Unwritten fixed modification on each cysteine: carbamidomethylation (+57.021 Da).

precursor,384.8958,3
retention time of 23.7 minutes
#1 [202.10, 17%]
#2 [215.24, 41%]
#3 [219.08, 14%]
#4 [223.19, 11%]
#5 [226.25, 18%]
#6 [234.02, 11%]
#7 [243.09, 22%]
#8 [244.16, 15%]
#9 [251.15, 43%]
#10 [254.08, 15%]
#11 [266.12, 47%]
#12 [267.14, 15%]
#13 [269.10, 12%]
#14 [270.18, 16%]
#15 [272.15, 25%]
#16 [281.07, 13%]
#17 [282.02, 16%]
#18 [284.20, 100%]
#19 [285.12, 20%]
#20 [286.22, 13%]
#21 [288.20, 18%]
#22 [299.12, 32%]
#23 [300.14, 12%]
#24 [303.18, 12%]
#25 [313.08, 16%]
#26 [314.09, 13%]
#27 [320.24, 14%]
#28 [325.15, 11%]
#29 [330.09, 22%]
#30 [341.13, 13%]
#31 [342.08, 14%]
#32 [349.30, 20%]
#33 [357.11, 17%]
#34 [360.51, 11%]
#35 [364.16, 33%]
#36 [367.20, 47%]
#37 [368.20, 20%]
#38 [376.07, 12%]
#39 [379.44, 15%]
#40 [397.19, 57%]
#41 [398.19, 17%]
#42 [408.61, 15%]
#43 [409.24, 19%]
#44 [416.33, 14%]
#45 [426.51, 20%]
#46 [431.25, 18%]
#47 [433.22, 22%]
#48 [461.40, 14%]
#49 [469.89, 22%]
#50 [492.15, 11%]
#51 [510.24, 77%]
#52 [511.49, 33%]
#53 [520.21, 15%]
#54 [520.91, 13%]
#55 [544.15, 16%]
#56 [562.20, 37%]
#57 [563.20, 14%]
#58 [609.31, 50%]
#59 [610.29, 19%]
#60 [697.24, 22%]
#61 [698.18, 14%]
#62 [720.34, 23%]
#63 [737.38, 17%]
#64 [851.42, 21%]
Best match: ITSNQVILHK
Certainty: confident
Not ruled out: none in contention
Monoisotopic mass: 1151.6663 Da | Error: -0.6 ppm | Backbone bonds with an ion: 8 of 9 | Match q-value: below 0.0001 | Protein: Plipastatin synthase subunit E (ppsE, O31827) | Organism: Bacillus subtilis | Measured neutral mass: 1151.666 Da | Residues whose order the peaks leave open: H9-K10
Matched peaks:
284.20: y2
510.24: y4
397.19: y3
609.31: y5
266.12: y2-H2O
469.89: y8²⁺
851.42: y7
610.29: y5 13C
737.38: y6
544.15: b5
520.21: y9²⁺

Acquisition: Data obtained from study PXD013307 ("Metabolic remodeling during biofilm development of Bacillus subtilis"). organism=Bacillus subtilis subsp. subtilis NCIB 3610 = ATCC 6051 = DSM 10. Conditions of this sample: strain: NCIB 3610; material: pellicle biofilm cells; time: 28 h. The digesting enzyme was trypsin. Peptide fragmentation: HCD. Expect fragment mass errors of up to 0.5 m/z.